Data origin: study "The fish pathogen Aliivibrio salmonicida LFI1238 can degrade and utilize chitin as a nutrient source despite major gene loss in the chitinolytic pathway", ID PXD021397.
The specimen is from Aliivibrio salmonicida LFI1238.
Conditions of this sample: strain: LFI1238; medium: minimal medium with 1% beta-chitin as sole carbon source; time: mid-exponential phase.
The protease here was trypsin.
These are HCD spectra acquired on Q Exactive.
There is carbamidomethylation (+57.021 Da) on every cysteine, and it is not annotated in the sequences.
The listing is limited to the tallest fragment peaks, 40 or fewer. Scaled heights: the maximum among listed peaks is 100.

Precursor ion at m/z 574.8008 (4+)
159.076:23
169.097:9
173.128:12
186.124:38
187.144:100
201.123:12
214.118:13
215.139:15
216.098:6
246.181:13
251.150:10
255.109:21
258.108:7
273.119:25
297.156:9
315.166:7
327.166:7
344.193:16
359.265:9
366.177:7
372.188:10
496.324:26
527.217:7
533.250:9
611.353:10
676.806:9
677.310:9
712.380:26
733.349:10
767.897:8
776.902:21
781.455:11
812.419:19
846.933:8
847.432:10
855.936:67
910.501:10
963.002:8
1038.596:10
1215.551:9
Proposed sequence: GTNVTISAEGAQEKEAVDHLVK
Probability correct: 99%
Other possibilities: none in contention
Formula: C97H162N28O36
Mass error: +1.5 ppm
Intensity explained: 89%
Protein match: Phosphocarrier protein HPr (ptsH, B6EJR0)
Species: Aliivibrio salmonicida
Residues the ladder does not order: G1-T2, T5-I6, G10-E13, A16-V17, V21-K22
Annotation:
159.076:23 <b2>
169.097:9 <?>
173.128:12 <int. VT-CO>
186.124:38 <int. NV-CO>
187.144:100 <int. TI-CO>
201.123:12 <int. VT>
214.118:13 <int. NV>
215.139:15 <int. TI>
216.098:6 <int. TN>
246.181:13 <y2>
251.150:10 <int. HL>
255.109:21 <b3-H2O>
258.108:7 <int. QE>
273.119:25 <b3>
297.156:9 <int. TNV-H2O>
315.166:7 <int. TNV>
327.166:7 <?>
344.193:16 <a4>
359.265:9 <y3>
366.177:7 <int. DHL>
372.188:10 <b4>
496.324:26 <y4>
527.217:7 <?>
533.250:9 <?>
611.353:10 <y5>
676.806:9 <?>
677.310:9 <?>
712.380:26 <y13++>
733.349:10 <?>
767.897:8 <y14-H2O++>
776.902:21 <y14++>
781.455:11 <y7>
812.419:19 <y15++>
846.933:8 <y16-H2O++>
847.432:10 <y16-H2O++ iso1>
855.936:67 <y16++>
910.501:10 <y8>
963.002:8 <y18++>
1038.596:10 <y9>
1215.551:9 <?>